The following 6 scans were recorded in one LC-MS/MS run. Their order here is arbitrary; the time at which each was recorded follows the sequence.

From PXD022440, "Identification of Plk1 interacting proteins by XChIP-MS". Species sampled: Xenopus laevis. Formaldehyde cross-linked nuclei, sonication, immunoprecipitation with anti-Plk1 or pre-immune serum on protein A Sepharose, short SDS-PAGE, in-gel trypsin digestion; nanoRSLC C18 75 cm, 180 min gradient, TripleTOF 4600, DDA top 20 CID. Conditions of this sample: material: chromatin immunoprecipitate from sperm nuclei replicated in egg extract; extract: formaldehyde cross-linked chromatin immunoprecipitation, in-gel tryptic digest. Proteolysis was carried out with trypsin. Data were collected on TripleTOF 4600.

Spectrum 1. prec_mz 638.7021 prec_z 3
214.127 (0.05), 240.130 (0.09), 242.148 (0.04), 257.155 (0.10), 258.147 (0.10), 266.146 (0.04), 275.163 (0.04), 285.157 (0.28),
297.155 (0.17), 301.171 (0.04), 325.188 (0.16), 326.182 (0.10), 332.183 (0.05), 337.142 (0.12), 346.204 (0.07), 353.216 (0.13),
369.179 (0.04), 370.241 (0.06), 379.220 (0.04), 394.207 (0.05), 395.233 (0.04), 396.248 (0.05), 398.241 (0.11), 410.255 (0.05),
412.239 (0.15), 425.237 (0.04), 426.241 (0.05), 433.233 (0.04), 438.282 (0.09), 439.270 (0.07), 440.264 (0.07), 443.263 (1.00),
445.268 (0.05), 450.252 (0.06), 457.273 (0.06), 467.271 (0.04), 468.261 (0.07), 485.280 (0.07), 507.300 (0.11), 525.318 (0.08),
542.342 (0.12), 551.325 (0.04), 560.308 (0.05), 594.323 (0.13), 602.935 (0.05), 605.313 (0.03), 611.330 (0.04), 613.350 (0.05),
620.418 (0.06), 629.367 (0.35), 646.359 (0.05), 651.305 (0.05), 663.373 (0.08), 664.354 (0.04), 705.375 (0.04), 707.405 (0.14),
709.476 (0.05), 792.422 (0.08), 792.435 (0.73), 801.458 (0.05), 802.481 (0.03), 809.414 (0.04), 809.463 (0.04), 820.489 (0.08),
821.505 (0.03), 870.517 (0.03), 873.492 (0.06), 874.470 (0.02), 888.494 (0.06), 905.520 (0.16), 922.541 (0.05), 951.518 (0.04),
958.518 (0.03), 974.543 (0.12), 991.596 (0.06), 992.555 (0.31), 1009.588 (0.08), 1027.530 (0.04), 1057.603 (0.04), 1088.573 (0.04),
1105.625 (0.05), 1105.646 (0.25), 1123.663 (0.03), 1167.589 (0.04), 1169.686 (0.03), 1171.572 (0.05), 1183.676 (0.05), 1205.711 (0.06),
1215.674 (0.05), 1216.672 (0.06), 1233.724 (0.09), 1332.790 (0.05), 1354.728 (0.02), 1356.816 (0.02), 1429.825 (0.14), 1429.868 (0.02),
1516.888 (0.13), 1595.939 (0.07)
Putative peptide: GNLLSPVQLSIYSVPAQK
Estimated probability: 99%
Assignments:
346.20 → y3
443.26 → y4
542.34 → y5
629.37 → y6
792.42 → y7
905.52 → y8
992.56 → y9
1105.63 → y10
1429.83 → y13
285.16 → b3
398.24 → b4
485.28 → b5
809.46 → b8
922.54 → b9
1009.59 → b10
258.15 → y2-NH3
426.24 → y4-NH3
888.49 → y8-NH3
974.54 → y9-H2O
1215.67 → y11-H2O
1216.67 → y11-NH3
467.27 → b5-H2O
663.37 → b7-H2O
664.35 → b7-NH3
1354.73 → b13-H2O
297.16 → int PAQ
325.19 → int PVQ
Elution time: 135.7 minutes

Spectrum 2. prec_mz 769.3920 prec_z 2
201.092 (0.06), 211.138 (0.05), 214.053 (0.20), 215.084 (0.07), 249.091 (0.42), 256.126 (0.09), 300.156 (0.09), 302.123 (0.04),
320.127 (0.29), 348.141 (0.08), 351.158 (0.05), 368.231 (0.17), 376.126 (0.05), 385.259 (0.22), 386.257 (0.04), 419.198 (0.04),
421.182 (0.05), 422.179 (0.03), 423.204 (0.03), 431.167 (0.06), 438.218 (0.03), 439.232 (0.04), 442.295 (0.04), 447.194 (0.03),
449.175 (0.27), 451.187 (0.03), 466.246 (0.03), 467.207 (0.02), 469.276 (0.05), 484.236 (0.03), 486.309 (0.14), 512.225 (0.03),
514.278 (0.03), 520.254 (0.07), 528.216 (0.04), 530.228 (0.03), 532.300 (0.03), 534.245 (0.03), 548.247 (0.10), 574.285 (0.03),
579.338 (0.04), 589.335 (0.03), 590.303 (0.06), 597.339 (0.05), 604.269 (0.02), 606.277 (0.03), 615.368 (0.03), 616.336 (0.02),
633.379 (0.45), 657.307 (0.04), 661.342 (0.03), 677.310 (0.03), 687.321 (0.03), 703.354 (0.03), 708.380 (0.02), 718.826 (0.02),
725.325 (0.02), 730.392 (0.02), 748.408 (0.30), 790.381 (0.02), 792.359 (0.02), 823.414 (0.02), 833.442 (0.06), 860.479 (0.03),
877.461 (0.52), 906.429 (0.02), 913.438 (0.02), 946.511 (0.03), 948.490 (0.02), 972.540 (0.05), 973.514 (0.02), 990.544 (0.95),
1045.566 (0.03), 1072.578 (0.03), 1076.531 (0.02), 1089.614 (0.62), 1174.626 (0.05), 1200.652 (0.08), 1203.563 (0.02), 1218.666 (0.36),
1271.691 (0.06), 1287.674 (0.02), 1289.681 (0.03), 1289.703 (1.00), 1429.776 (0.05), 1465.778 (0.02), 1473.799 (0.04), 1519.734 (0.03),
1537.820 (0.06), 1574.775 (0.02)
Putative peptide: TM(+15.99)AEVLEDFTPIR
Estimated probability: 99%
Assignments:
385.26 → y3
486.31 → y4
633.38 → y5
748.41 → y6
877.46 → y7
439.23 → y7^2+
990.54 → y8
1089.61 → y9
1218.67 → y10
1289.68 → y11
249.09 → b2
320.13 → b3
449.18 → b4
548.25 → b5
661.34 → b6
790.38 → b7
368.23 → y3-NH3
469.28 → y4-NH3
615.37 → y5-H2O
616.34 → y5-NH3
730.39 → y6-H2O
972.54 → y8-H2O
973.51 → y8-NH3
1072.58 → y9-NH3
1200.65 → y10-H2O
1271.69 → y11-H2O
302.12 → b3-H2O
431.17 → b4-H2O
530.23 → b5-H2O
421.18 → a4
300.16 → int AEV
447.19 → int M(+15.99)AEV
Elution time: 117.0 minutes

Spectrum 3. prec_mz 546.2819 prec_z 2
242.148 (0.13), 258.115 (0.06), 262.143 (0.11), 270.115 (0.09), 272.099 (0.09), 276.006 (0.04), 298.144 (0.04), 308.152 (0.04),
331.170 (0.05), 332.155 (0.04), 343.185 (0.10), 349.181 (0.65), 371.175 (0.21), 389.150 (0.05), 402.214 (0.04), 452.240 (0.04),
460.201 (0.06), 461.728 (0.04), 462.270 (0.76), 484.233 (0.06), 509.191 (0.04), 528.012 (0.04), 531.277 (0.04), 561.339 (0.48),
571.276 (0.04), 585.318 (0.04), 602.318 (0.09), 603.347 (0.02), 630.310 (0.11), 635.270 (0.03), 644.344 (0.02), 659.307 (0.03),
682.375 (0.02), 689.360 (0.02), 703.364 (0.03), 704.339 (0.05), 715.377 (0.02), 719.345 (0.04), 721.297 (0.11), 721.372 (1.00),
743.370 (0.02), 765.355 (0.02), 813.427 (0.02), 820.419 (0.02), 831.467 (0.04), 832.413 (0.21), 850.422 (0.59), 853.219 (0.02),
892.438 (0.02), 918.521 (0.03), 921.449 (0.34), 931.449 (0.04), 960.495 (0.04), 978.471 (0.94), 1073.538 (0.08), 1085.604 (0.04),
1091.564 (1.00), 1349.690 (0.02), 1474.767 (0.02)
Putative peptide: LGAEC(+57.02)VISSR
Estimated probability: 99%
Assignments:
349.18 → y3
462.27 → y4
561.34 → y5
721.37 → y6
850.42 → y7
921.45 → y8
978.47 → y9
242.15 → b3
743.37 → b7
331.17 → y3-H2O
332.16 → y3-NH3
703.36 → y6-H2O
704.34 → y6-NH3
832.41 → y7-H2O
389.15 → int EC(+57.02)V
Elution time: 56.0 minutes

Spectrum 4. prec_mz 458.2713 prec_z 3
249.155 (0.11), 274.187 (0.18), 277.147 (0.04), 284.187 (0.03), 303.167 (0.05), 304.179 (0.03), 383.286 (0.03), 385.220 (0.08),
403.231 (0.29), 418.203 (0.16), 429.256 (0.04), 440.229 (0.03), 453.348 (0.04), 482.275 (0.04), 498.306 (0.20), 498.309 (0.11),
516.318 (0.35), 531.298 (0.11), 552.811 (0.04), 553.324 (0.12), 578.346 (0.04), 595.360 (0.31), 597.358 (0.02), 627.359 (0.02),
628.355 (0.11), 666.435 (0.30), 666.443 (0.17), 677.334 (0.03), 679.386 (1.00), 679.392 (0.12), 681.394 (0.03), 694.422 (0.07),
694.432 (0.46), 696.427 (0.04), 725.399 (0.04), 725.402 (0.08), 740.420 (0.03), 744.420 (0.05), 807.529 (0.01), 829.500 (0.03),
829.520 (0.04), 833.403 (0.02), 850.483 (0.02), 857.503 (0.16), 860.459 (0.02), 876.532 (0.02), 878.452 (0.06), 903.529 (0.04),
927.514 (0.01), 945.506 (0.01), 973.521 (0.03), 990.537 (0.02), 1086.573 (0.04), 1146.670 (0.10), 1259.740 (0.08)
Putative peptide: ILRDPVYLEVR
Estimated probability: 99%
Assignments:
274.19 → y2
403.23 → y3
516.32 → y4
679.39 → y5
990.54 → y8
1259.74 → y10
383.29 → b3
498.31 → b4
595.36 → b5
694.42 → b6
857.50 → b7
429.26 → b7^2+
385.22 → y3-H2O
973.52 → y8-NH3
666.44 → a6
829.50 → a7
482.28 → int LRDP
Elution time: 81.2 minutes

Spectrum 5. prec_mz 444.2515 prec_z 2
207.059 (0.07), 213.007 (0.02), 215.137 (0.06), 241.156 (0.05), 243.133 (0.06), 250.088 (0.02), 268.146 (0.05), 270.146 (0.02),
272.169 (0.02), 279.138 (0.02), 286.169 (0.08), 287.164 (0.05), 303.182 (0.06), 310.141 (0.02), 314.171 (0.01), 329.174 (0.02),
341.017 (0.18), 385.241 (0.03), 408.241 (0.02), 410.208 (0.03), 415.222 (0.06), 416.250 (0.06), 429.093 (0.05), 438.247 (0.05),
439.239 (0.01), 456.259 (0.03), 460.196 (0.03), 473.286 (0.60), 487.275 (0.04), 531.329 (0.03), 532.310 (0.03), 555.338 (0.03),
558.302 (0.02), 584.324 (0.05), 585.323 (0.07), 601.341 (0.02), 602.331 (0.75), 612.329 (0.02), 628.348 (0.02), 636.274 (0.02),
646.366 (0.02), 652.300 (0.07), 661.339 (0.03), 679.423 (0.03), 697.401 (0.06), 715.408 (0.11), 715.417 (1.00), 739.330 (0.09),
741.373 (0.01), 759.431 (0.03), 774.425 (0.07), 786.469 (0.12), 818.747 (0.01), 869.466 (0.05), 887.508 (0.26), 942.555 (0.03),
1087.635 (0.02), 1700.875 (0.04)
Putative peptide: TALEGIQR
Estimated probability: 98%
Assignments:
303.18 → y2
473.29 → y4
602.33 → y5
715.41 → y6
415.22 → b4
585.32 → b6
456.26 → y4-NH3
584.32 → y5-H2O
697.40 → y6-H2O
314.17 → int ALE
Elution time: 41.5 minutes

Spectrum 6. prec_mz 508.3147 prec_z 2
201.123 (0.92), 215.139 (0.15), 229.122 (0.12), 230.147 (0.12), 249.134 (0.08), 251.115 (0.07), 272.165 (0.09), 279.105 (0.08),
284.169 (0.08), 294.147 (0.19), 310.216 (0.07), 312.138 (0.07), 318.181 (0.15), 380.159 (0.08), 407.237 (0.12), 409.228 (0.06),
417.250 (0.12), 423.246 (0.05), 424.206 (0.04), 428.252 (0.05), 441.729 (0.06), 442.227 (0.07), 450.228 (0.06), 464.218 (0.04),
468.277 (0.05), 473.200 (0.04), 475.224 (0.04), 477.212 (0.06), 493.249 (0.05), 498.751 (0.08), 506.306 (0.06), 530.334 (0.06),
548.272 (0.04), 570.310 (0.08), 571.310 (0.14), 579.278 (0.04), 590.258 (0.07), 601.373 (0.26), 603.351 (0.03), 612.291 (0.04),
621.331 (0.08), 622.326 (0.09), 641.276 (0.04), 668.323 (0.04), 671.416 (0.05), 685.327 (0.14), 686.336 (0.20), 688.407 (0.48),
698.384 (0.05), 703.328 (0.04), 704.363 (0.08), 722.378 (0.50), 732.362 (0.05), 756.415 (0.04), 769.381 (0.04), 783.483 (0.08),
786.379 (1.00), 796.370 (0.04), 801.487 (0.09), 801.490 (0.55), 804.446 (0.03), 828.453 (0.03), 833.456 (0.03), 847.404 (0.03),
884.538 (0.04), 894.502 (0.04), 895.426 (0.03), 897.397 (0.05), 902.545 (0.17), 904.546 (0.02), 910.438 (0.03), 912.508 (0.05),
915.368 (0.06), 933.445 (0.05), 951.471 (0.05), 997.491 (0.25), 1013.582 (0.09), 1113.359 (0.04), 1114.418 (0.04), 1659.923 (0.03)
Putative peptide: LTLSALVNGK
Estimated probability: 99%
Assignments:
318.18 → y3
417.25 → y4
530.33 → y5
601.37 → y6
688.41 → y7
801.49 → y8
902.55 → y9
215.14 → b2
783.48 → y8-H2O
884.54 → y9-H2O
310.22 → b3-H2O
Elution time: 95.2 minutes